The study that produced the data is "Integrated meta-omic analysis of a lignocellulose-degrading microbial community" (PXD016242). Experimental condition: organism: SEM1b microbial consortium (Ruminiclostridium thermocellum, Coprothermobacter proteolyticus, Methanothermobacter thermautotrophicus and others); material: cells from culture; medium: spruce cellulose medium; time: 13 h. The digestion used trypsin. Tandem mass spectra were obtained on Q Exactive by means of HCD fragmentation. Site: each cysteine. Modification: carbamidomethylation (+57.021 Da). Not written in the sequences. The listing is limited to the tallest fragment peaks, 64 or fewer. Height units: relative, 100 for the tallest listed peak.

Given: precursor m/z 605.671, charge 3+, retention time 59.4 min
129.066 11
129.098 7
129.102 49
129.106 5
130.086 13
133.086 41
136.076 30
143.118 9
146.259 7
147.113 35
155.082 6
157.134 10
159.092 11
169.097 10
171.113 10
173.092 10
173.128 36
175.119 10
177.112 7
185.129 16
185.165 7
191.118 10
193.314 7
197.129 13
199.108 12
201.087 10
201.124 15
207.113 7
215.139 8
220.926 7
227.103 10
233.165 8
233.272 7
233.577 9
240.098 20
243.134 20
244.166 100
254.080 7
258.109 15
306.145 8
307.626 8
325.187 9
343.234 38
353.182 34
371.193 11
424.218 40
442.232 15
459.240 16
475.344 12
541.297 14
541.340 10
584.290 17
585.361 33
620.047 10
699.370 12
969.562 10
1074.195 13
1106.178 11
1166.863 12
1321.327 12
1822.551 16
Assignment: EQLAVSAFAEALEIVPK - very high, 99%
Chemical formula: C83H135N19O26 | Calculated mass: 1813.9826 Da | Explained intensity: 46% | From protein: Thermosome subunit beta (thsB, O26885) | Protein positions: 426-442 | Taxon: Methanothermobacter thermautotrophicus
Marked peaks:
129.066 11 unassigned
129.098 7 unassigned
129.102 49 y1-H2O
129.106 5 unassigned
130.086 13 y1-NH3
133.086 41 unassigned
136.076 30 unassigned
143.118 9 unassigned
146.259 7 unassigned
147.113 35 y1
155.082 6 unassigned
157.134 10 unassigned
159.092 11 unassigned
169.097 10 unassigned
171.113 10 unassigned
173.092 10 unassigned
173.128 36 unassigned
175.119 10 unassigned
177.112 7 unassigned
185.129 16 unassigned
185.165 7 unassigned
191.118 10 unassigned
193.314 7 unassigned
197.129 13 unassigned
199.108 12 unassigned
201.087 10 unassigned
201.124 15 unassigned
207.113 7 unassigned
215.139 8 unassigned
220.926 7 unassigned
227.103 10 unassigned
233.165 8 unassigned
233.272 7 unassigned
233.577 9 unassigned
240.098 20 b2-H2O
243.134 20 unassigned
244.166 100 y2
254.080 7 unassigned
258.109 15 b2
306.145 8 SAF internal
307.626 8 unassigned
325.187 9 unassigned
343.234 38 y3
353.182 34 b3-H2O
371.193 11 b3
424.218 40 b4-H2O
442.232 15 b4
459.240 16 unassigned
475.344 12 unassigned
541.297 14 b5
541.340 10 unassigned
584.290 17 unassigned
585.361 33 y5
620.047 10 unassigned
699.370 12 b7
969.562 10 y9
1074.195 13 unassigned
1106.178 11 unassigned
1166.863 12 unassigned
1321.327 12 unassigned
1822.551 16 unassigned